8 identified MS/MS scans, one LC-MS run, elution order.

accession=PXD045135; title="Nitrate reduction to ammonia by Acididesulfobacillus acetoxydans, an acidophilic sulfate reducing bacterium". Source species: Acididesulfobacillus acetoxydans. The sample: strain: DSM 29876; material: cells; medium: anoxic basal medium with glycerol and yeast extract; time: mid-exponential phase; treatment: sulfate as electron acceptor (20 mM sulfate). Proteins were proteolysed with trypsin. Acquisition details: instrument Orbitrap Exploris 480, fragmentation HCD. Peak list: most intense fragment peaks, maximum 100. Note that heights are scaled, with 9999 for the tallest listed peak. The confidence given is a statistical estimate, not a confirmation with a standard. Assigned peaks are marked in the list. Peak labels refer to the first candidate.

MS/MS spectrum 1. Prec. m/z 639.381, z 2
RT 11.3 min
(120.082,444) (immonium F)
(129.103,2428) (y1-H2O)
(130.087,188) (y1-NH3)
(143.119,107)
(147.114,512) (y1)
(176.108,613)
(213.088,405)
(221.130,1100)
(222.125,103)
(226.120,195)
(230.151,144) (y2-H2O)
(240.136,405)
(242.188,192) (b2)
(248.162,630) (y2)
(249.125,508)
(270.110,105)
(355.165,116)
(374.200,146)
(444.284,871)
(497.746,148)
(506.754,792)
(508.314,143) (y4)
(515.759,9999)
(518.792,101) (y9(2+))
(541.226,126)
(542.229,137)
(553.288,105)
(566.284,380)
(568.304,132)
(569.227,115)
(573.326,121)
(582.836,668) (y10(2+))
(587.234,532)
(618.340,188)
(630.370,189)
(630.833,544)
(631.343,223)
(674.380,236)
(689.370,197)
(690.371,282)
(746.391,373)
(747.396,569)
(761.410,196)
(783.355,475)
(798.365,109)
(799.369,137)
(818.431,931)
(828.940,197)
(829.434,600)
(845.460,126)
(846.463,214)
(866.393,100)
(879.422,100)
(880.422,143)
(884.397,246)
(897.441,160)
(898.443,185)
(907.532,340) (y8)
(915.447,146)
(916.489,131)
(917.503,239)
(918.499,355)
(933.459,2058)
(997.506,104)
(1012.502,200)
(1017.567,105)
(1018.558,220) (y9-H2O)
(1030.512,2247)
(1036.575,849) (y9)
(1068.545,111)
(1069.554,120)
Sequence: IKEGDKVLFTK [90%]
Matched intensity: 19%
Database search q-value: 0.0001
Probably co-isolated: EKPQEGEVVAVGPGKMEK/3 at m/z 638.00, with 689.370: y6; 746.391: y7; 798.365: b7; 845.460: y8; 897.441: b8

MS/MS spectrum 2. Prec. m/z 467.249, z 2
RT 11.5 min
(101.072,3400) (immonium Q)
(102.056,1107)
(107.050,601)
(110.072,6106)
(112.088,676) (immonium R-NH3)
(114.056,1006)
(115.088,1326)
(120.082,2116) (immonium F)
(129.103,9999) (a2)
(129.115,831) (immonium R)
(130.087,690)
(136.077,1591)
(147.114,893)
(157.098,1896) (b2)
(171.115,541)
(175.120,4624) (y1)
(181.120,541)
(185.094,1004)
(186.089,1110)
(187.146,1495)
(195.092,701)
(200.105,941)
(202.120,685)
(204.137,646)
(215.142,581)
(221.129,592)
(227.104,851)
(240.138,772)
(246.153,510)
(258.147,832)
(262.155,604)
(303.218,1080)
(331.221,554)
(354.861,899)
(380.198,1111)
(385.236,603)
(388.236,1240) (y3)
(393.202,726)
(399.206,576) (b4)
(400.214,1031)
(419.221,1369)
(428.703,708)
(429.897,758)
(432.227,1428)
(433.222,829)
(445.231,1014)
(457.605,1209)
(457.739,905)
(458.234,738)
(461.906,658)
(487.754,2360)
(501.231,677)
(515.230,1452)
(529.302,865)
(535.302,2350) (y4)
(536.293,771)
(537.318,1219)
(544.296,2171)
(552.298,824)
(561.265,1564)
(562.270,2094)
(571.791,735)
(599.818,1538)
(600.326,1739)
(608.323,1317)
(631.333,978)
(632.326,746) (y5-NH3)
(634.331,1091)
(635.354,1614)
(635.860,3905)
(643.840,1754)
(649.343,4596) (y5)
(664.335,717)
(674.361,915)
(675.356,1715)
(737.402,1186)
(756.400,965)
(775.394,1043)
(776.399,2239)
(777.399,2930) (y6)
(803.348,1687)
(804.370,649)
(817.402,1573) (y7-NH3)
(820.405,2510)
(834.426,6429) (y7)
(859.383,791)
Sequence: VGQNFNVR [99%]
Matched intensity: 34%
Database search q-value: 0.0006

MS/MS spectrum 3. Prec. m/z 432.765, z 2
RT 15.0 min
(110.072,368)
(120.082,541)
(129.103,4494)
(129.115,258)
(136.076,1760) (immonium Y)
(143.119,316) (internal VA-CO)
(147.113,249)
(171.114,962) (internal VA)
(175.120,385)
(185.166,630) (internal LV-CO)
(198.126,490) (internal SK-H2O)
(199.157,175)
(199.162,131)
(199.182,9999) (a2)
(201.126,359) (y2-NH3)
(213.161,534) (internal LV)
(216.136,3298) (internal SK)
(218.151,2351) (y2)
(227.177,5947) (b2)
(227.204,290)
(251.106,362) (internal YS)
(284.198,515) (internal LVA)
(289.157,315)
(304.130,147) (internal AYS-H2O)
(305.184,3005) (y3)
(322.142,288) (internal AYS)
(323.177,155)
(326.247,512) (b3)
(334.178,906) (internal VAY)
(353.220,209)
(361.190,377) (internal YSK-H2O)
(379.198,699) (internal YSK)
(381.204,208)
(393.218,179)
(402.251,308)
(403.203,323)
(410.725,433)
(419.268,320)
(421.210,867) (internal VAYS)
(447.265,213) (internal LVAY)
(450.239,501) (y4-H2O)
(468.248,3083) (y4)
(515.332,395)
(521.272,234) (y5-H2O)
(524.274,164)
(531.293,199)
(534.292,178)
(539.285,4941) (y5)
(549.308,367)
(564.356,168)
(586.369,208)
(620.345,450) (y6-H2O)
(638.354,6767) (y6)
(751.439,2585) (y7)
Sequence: ILVAYSKA [99%]
Matched intensity: 83%
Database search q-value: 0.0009

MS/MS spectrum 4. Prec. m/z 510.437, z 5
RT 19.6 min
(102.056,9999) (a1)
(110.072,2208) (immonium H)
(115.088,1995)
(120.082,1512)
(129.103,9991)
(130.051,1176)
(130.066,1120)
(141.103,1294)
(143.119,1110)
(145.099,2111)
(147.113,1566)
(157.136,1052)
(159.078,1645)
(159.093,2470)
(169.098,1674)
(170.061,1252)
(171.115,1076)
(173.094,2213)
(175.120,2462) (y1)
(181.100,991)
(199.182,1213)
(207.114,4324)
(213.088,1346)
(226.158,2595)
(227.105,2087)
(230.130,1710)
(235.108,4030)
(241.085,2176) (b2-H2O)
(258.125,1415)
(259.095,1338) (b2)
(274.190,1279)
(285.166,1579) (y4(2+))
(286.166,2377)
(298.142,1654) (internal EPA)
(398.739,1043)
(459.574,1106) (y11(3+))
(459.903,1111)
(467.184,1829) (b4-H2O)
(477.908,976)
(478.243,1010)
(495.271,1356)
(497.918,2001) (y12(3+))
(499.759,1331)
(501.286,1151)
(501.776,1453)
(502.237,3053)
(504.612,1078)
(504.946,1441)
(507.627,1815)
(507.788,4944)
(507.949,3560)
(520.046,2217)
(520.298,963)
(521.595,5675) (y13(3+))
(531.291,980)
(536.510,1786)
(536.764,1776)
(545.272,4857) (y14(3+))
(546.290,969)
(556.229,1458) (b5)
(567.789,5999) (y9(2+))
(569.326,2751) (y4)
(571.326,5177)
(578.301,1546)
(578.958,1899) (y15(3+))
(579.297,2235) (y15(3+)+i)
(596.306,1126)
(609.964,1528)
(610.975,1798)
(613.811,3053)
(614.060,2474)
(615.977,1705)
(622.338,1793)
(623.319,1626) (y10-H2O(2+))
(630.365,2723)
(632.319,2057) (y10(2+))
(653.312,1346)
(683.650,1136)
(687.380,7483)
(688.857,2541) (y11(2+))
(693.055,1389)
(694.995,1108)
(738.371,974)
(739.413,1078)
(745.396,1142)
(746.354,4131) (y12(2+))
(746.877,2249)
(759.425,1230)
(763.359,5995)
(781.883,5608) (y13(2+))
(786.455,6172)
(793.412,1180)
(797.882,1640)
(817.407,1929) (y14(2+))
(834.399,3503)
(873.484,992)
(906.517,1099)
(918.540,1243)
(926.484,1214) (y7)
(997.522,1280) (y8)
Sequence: EEEPAEETAADLEHADLEHKER [99%]
Matched intensity: 32%
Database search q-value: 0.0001

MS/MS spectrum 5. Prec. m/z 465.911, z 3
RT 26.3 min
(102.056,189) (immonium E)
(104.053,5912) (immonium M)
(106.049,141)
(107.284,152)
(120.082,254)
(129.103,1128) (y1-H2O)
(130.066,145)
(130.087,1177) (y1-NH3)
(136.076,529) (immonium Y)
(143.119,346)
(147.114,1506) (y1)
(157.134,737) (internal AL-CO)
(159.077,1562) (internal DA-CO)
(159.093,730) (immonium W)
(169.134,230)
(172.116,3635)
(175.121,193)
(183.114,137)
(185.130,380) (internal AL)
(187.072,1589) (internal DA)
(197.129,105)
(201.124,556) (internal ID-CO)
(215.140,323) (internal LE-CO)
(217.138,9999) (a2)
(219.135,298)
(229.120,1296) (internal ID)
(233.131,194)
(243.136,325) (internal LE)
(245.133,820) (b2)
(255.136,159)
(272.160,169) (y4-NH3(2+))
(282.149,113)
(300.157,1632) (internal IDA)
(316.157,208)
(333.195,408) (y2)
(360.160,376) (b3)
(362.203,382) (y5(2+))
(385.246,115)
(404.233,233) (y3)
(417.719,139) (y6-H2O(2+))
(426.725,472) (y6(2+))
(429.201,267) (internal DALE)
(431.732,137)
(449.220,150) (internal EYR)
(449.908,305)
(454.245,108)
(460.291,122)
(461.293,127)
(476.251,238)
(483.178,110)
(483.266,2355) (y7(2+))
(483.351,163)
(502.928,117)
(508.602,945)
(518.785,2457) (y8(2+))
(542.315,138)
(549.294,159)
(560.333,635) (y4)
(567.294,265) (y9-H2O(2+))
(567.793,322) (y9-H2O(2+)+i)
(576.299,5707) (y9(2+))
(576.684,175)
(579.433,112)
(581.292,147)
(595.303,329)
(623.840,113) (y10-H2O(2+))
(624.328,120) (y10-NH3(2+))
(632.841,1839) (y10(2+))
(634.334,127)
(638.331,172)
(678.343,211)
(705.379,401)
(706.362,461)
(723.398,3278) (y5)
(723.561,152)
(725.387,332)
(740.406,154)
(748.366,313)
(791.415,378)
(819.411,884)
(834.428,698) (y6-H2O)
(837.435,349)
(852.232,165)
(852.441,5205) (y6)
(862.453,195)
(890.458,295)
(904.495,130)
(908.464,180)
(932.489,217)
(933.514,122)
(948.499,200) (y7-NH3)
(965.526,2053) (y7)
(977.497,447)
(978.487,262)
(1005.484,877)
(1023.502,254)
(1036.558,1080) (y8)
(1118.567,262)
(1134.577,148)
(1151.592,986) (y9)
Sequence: MIDALEYRAWK [99%]
Matched intensity: 78%
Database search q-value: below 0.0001

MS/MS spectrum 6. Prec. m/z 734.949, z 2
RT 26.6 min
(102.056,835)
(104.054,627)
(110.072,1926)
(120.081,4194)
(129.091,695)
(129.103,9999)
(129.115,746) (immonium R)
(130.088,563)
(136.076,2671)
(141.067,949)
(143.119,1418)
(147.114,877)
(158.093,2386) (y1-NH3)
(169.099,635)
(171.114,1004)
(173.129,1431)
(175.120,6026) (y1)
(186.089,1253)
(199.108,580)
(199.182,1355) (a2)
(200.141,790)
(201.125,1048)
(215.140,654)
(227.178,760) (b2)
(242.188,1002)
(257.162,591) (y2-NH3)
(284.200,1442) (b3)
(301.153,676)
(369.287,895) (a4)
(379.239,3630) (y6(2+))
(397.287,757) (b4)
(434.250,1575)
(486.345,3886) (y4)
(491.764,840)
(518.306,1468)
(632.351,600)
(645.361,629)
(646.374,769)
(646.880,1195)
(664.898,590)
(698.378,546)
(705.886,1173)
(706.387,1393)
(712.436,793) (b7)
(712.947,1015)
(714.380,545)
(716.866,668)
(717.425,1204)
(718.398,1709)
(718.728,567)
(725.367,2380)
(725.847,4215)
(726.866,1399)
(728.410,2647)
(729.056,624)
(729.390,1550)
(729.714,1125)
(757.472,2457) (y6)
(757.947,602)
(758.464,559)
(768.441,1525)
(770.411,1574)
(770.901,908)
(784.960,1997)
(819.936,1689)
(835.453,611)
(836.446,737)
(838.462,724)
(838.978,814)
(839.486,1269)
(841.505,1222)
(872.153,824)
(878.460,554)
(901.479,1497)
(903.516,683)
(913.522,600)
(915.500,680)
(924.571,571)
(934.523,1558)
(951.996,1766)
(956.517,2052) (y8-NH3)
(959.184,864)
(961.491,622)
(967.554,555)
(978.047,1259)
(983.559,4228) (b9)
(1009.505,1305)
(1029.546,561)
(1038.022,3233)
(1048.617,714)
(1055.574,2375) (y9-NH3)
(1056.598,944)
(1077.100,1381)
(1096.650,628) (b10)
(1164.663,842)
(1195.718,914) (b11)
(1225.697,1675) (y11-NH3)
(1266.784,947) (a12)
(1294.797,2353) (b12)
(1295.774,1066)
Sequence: LLGIVTDRDIVVR [99%]
Matched intensity: 29%
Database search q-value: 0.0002

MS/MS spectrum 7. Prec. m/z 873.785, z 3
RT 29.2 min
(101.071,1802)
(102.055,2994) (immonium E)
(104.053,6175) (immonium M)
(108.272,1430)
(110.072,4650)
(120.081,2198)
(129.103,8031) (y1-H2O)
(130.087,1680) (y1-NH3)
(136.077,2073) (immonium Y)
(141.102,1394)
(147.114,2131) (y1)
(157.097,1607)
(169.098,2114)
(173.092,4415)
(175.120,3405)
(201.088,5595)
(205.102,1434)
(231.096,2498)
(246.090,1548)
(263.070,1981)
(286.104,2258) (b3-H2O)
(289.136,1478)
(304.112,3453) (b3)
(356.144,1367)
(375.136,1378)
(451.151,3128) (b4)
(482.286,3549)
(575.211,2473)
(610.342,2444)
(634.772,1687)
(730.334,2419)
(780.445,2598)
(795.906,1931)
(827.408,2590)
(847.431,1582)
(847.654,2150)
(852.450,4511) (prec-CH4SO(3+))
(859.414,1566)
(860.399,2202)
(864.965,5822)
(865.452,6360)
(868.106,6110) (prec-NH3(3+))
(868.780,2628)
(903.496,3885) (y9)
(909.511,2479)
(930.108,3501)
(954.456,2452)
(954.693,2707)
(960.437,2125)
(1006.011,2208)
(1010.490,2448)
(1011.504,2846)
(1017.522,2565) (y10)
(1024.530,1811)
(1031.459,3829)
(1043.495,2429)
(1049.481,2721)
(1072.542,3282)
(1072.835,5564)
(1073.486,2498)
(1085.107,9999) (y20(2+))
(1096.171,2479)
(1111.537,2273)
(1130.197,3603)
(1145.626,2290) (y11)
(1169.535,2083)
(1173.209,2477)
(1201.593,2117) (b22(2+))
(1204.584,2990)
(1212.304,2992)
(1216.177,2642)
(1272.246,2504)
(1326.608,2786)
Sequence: STDM[+15.9949]PETEVLIIEKNPSPLAYGAK [90%]
Matched intensity: 29%
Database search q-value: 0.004

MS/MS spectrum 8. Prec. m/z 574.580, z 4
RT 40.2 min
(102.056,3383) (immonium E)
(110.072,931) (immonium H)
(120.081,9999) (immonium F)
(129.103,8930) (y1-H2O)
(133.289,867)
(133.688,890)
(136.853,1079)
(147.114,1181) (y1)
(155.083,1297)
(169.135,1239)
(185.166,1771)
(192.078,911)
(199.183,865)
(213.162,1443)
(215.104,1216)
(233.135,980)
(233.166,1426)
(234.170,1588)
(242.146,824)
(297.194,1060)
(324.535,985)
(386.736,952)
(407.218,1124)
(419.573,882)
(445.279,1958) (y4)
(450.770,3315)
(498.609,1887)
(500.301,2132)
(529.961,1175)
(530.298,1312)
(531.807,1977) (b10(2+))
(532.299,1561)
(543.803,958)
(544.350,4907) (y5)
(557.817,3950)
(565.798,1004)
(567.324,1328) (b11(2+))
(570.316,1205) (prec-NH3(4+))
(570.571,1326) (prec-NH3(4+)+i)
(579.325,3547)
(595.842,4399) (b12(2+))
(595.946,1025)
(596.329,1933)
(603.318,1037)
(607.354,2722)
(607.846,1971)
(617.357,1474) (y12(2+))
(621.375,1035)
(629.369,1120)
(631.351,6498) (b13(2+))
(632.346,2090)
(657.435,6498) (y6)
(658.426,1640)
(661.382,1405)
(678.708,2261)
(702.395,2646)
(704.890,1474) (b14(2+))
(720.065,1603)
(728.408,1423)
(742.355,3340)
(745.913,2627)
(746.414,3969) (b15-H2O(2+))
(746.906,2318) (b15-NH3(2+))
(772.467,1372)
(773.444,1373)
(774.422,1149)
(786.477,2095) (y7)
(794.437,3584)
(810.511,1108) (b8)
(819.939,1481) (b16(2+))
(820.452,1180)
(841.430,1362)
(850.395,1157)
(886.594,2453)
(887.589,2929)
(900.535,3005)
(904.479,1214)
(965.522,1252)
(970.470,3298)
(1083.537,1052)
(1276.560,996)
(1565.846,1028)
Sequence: KVLADLAVHDAGAFTELVNLAK [99%]
Matched intensity: 41%
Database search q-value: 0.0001